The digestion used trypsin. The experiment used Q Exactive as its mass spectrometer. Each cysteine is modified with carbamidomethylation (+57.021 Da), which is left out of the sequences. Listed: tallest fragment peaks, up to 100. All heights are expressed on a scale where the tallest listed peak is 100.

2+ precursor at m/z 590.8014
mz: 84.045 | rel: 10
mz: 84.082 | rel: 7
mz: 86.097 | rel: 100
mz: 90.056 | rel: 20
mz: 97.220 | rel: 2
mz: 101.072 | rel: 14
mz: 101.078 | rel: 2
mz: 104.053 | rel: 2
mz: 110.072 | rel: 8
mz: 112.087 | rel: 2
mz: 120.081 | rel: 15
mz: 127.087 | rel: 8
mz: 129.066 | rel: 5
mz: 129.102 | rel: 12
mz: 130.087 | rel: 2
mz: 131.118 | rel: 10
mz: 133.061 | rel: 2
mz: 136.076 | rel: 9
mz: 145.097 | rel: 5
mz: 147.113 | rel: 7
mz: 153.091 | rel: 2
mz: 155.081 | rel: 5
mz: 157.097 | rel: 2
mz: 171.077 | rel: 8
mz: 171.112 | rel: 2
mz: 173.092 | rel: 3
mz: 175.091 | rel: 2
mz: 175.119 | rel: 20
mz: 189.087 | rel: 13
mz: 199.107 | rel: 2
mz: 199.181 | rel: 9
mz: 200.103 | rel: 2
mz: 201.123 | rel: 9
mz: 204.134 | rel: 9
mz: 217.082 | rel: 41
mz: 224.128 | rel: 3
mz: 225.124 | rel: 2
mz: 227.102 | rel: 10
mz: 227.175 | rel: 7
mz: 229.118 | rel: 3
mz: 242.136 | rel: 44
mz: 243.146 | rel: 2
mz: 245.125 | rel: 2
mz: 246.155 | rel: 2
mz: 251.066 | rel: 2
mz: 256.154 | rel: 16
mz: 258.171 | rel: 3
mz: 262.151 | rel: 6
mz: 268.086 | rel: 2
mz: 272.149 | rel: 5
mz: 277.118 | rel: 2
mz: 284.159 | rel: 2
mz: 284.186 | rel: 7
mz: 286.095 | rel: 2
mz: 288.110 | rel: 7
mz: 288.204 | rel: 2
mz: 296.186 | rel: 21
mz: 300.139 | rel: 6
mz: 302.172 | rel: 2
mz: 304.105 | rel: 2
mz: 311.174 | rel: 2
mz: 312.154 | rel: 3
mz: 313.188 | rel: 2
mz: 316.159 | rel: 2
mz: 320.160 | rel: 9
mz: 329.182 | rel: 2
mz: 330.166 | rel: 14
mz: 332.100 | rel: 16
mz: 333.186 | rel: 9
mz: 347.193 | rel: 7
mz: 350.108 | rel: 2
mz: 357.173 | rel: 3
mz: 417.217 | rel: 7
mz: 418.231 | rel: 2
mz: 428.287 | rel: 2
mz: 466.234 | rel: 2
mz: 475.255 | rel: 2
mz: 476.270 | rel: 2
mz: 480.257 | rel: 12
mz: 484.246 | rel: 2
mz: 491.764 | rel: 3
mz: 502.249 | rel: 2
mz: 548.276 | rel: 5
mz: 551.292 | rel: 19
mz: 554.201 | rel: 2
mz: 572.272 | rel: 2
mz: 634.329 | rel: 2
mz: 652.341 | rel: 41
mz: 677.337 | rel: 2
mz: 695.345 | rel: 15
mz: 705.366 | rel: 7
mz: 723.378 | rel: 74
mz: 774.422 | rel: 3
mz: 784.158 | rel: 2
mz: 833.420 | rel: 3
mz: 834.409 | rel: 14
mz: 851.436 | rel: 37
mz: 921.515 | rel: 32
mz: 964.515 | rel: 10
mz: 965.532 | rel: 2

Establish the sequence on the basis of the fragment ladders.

Precursor: m/z 590.8014; charge: 2+; neutral mass: 1179.588 Da.

y ladder, starting at 19.018 for water plus a proton, read from the C-terminus:
y1 175.119: +156.101 = R
y2 262.151: +87.032 = S
y3 333.186: +71.035 = A
y4 480.257: +147.071 = F
y5 551.292: +71.035 = A
y6 652.341: +101.049 = T
y7 723.378: +71.037 = A
y8 851.436: +128.058 = Q
y9 964.515: +113.079 = L/I
MH+ - last y ion: 216.08 = a mass that would fit D + T, or E + S

From a start of one proton (1.007), the b ions read from the N-terminal end:
b2 217.082: +216.075 = a mass that would fit D + T, or E + S
b3 330.166: +113.084 = L/I

What the steps support is {216.075}LQATAFASR; they leave the rest open. Mass does not tell L from I, so L stands for either.

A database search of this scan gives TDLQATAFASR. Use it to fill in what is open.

The gap of 216.075 is TD, calculated 216.075.
The peptide's calculated mass is 1179.588 Da.

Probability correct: 99%
Peak annotations:
- y1 +R, 175.12
- y2 +S, 262.15
- y3 +A, 333.19
- y4 +F, 480.26
- y5 +A, 551.29
- y6 +T, 652.34
- y7 +A, 723.38
- y8 +Q, 851.44
- y9 +L, 964.52
- b2 +TD, 217.08
- b3 +L, 330.17
- y2-NH3, 245.13
- y3-NH3, 316.16
- y6-H2O, 634.33
- y7-H2O, 705.37
- y8-H2O, 833.42
- y8-NH3, 834.41
- y8-H2O^2, 417.22
- b3-H2O, 312.15
- a2, 189.09
- a3, 302.17
- int. AT-CO, 145.10
- int. AT-H2O, 155.08
- int. AT, 173.09
- int. QA, 200.10
- int. DL-CO, 201.12
- int. DL, 229.12
- int. LQA, 313.19
- int. TAF, 320.16
- imm. Q-NH3, 84.05
- imm. L/I, 86.10
- imm. Q, 101.07
- imm. R-NH3, 112.09
- imm. F, 120.08